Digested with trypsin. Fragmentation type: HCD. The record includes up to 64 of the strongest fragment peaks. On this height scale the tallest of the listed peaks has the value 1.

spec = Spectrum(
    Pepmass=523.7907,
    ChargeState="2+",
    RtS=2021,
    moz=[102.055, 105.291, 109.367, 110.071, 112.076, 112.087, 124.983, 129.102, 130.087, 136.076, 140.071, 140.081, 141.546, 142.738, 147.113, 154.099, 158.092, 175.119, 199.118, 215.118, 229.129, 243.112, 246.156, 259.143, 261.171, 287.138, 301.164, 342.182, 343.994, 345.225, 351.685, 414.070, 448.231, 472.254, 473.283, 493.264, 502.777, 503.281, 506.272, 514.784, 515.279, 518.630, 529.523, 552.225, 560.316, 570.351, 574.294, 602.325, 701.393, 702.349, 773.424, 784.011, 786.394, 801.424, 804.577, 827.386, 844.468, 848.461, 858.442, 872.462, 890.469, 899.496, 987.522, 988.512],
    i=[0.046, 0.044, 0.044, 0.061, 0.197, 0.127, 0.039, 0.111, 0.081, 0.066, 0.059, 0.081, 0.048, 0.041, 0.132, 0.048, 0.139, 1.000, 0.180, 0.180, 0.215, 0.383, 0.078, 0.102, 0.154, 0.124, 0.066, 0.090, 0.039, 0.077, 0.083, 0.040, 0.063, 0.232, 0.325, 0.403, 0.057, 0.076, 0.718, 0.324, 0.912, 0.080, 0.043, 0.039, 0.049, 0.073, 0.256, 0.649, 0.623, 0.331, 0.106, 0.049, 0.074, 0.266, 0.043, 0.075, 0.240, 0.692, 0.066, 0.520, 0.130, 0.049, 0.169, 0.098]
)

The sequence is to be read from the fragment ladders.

With a charge of 2+, the precursor at m/z 523.7907 amounts to 1045.567 Da as a neutral molecule.

y series from the C-terminal end, starting value H2O + H+ (19.018):
y1 175.119: +156.101 = R
y2 246.156: +71.037 = A
y3 345.225: +99.069 = V
y4 473.283: +128.058 = Q
y5 602.325: +129.042 = E
y6 701.393: +99.068 = V
y7 848.461: +147.068 = F
From the final y ion to the full peptide (MH+): 198.11 = a gap that could be P + T

b fragments, read from the N-terminus, starting with one proton (1.007):
b ion 199.118: +198.111 = a gap that could be P + T
b ion 574.294: +375.176 = residues left unassigned
b ion 702.349: +128.055 = Q
b ion 801.424: +99.075 = V
b ion 872.462: +71.038 = A
Remaining mass between the last b ion and MH+ - H2O: 156.10 = R

Sequence with mass gaps: [198.111 Da]FVEQVAR.

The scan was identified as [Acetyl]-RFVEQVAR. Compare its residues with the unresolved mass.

198.111: [Acetyl]-R, 198.112 by calculation
The peptide's calculated mass is 1045.567 Da.

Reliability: 99%
Interpreted peaks: 102.06 immonium E; 112.09 immonium R-NH3; 158.09 y1-NH3; 175.12 y1; 199.12 b1; 229.13 y2-NH3; 246.16 y2; 345.23 y3; 351.69 b5++; 473.28 y4; 514.78 parent-H2O++; 515.28 parent-NH3++; 574.29 b4; 602.33 y5; 701.39 y6; 702.35 b5; 773.42 a6; 801.42 b6; 844.47 a7; 848.46 y7; 872.46 b7